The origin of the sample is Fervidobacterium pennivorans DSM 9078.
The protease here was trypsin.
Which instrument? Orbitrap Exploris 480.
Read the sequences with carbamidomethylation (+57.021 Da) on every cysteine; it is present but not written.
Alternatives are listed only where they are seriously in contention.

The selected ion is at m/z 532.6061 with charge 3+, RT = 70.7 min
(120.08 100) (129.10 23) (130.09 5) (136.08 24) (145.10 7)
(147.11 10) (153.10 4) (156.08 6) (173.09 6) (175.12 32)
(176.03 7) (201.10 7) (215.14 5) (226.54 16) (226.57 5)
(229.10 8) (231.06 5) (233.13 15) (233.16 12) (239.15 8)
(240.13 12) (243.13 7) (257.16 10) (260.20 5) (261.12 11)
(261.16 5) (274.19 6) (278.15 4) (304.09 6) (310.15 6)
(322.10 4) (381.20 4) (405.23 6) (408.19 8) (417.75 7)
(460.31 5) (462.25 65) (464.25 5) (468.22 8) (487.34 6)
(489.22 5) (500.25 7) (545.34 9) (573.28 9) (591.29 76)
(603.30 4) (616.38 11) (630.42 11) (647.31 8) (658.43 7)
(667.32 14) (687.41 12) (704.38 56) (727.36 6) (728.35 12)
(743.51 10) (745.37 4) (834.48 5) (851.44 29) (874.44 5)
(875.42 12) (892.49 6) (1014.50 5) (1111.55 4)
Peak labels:
120.08,b(2)-H2O++
136.08,immonium Y
175.12,y(1)
201.10,internal-PM-CO
229.10,internal-PM
233.13,internal-PY-CO
233.16,internal-FL-CO
239.15,b(2)-H2O
240.13,b(2)-NH3
243.13,b(4)++
257.16,b(2)
261.12,internal-PY
261.16,internal-FL
274.19,y(2)
405.23,y(3)
408.19,internal-PYF
462.25,y(4)
468.22,b(4)-NH3
489.22,internal-PMPY
573.28,y(5)-H2O
591.29,y(5)
704.38,y(6)
727.36,b(6)-H2O
728.35,b(6)-NH3
745.37,b(6)
851.44,y(7)
874.44,b(7)-H2O
875.42,b(7)-NH3
1014.50,y(8)
1111.55,y(9)
Putative peptide: QKPMPYFLEGMVR 99%
Chemical formula: C73H114N18O18S2; Calculated monoisotopic mass: 1594.8000 Da; Backbone bonds with an ion: 10 of 12; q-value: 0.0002; Neutral mass: 1594.796 Da